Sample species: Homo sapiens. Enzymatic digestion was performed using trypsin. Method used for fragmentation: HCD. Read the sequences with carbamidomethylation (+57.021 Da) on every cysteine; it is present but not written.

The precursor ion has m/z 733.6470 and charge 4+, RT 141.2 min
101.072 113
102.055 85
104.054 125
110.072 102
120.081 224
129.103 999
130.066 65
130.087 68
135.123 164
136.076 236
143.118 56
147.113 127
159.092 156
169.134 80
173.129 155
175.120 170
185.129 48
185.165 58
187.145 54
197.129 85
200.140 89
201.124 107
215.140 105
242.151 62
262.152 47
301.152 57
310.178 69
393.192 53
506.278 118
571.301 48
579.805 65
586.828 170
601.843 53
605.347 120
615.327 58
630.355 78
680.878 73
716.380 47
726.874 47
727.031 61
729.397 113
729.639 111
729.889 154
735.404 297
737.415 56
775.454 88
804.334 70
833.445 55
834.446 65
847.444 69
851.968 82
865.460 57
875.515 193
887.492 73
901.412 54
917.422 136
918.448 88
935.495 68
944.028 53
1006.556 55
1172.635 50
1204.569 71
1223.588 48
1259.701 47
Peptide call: KGDSSAEELKLATQLTGPVMPVRNVYK (very strong)
Mods: none | Chemical formula: C128H215N35O41S | Share of listed intensity explained: 50% | Cleavages seen: 15 of 26 | Protein match: Large ribosomal subunit protein eL13 (RPL13, P26373) | Taxon: Homo sapiens | Residues whose order the peaks leave open: K1-D3, S4-E8, T13-Q14, P18-V19, P21-R23, N24-V25
What each peak is:
147.113,y1
310.178,y2
262.152,y4++
875.515,y7
1006.556,y8
601.843,y10++
1259.701,y11
630.355,y11++
680.878,y12++
737.415,y13++
851.968,y15++
887.492,y16++
944.028,y17++
301.152,b3
804.334,b8
917.422,b9
579.805,b11++
615.327,b12++
729.889,b14++
865.460,b17++
129.103,y1-H2O
130.087,y1-NH3
571.301,b11-NH3++
729.397,parent-NH3++++
101.072,imm. Q
102.055,imm. E
104.054,imm. M
136.076,imm. Y